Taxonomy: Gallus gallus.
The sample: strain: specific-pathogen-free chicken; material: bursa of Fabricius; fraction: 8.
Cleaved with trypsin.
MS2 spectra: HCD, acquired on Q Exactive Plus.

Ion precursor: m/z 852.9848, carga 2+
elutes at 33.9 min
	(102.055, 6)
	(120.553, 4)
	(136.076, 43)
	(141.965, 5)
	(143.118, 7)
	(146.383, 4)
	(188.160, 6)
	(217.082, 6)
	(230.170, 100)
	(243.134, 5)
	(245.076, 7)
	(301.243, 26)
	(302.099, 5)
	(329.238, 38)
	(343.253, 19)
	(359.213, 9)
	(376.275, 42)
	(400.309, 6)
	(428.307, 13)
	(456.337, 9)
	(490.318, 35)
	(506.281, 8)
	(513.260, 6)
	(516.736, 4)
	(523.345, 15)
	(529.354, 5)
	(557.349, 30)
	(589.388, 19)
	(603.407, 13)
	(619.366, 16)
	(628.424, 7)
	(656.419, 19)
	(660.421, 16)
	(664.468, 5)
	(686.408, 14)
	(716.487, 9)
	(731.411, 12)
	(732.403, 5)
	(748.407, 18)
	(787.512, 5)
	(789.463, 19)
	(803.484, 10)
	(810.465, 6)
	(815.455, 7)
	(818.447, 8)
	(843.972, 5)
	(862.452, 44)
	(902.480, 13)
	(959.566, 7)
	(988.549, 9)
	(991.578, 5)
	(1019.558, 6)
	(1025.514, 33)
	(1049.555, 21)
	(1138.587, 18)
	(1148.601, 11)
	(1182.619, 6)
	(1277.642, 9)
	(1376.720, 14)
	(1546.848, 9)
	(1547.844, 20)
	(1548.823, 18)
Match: (+229.16)-VVQ(+0.98)VFSEYFK(+229.16), probability 99%
Modifications: a TMT 6/10/11-plex tag on the N-terminus, deamidation on Q3 and a TMT 6/10/11-plex tag on K10 | Formula: C77[13C]8H127N13[15N]2O21 | Theoretical neutral mass: 1703.9540 Da | Precursor mass error: +0.6 ppm | Share of listed intensity explained: 51% | Source protein: AP-1 complex subunit mu-1 (AP1M1, A0A8V1AIF1) | Species: Gallus gallus
Assigned peaks:
	(102.055, 6) [E immonium]
	(120.553, 4) [unknown]
	(136.076, 43) [Y immonium]
	(141.965, 5) [unknown]
	(143.118, 7) [unknown]
	(146.383, 4) [unknown]
	(188.160, 6) [unknown]
	(217.082, 6) [unknown]
	(230.170, 100) [tag ion]
	(243.134, 5) [unknown]
	(245.076, 7) [unknown]
	(301.243, 26) [a(1)]
	(302.099, 5) [unknown]
	(329.238, 38) [b(1)]
	(343.253, 19) [unknown]
	(359.213, 9) [unknown]
	(376.275, 42) [y(1)]
	(400.309, 6) [a(2)]
	(428.307, 13) [b(2)]
	(456.337, 9) [unknown]
	(490.318, 35) [unknown]
	(506.281, 8) [unknown]
	(513.260, 6) [unknown]
	(516.736, 4) [unknown]
	(523.345, 15) [y(2)]
	(529.354, 5) [a(3)]
	(557.349, 30) [b(3)]
	(589.388, 19) [unknown]
	(603.407, 13) [unknown]
	(619.366, 16) [unknown]
	(628.424, 7) [a(4)]
	(656.419, 19) [b(4)]
	(660.421, 16) [unknown]
	(664.468, 5) [unknown]
	(686.408, 14) [y(3)]
	(716.487, 9) [unknown]
	(731.411, 12) [unknown]
	(732.403, 5) [unknown]
	(748.407, 18) [unknown]
	(787.512, 5) [unknown]
	(789.463, 19) [unknown]
	(803.484, 10) [b(5)]
	(810.465, 6) [unknown]
	(815.455, 7) [y(4)]
	(818.447, 8) [unknown]
	(843.972, 5) [prec-H2O(2+)]
	(862.452, 44) [unknown]
	(902.480, 13) [y(5)]
	(959.566, 7) [unknown]
	(988.549, 9) [unknown]
	(991.578, 5) [unknown]
	(1019.558, 6) [b(7)]
	(1025.514, 33) [unknown]
	(1049.555, 21) [y(6)]
	(1138.587, 18) [unknown]
	(1148.601, 11) [y(7)]
	(1182.619, 6) [b(8)]
	(1277.642, 9) [y(8)]
	(1376.720, 14) [y(9)]
	(1546.848, 9) [unknown]
	(1547.844, 20) [unknown]
	(1548.823, 18) [unknown]